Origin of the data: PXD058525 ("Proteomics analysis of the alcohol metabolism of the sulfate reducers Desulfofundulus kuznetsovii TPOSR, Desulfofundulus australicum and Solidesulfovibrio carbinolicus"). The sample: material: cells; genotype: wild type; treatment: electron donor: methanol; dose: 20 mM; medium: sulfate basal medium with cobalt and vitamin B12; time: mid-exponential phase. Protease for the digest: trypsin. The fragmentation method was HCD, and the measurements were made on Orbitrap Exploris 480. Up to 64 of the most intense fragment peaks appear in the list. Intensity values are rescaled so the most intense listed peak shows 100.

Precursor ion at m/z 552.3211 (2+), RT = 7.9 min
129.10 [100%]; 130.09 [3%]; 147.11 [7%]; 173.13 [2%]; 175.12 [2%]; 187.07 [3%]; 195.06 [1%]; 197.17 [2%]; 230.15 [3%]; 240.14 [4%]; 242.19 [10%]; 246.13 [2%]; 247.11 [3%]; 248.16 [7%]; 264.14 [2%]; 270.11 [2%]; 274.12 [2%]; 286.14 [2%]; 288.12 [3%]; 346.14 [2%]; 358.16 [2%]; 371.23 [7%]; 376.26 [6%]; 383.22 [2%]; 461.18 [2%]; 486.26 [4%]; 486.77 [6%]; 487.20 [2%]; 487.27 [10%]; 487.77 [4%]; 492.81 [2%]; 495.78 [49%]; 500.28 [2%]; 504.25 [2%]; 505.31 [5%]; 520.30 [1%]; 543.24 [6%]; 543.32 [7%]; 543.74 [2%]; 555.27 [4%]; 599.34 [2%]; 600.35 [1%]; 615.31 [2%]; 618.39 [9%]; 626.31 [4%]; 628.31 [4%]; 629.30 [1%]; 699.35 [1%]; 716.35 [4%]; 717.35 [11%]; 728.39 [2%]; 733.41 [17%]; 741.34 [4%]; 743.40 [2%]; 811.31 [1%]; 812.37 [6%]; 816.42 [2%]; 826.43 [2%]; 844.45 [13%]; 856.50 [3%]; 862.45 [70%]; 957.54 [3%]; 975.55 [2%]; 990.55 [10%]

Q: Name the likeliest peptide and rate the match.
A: IKEDIEKTK
Certainty: almost certain, 99%

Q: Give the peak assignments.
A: y1-H2O (129.10), y1-NH3 (130.09), y1 (147.11), y2-H2O (230.15), b2 (242.19), y2 (248.16), int(EDI) (358.16), b3 (371.23), y3 (376.26), b4 (486.26), y8-H2O++ (486.77), y8-NH3++ (487.27), y8++ (495.78), y4 (505.31), prec-H2O++ (543.32), b5 (599.34), y5 (618.39), b6 (728.39), y6 (733.41), y7-H2O (844.45), y7 (862.45), b8 (957.54), y8 (990.55)

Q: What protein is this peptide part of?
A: Chaperone protein ClpB (clpB, A0A4P6HKD8, Solidesulfovibrio carbinolicus), residues 480 to 488.

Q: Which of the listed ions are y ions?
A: y1, y2, y3, y4, y5, y6, y7 and y8.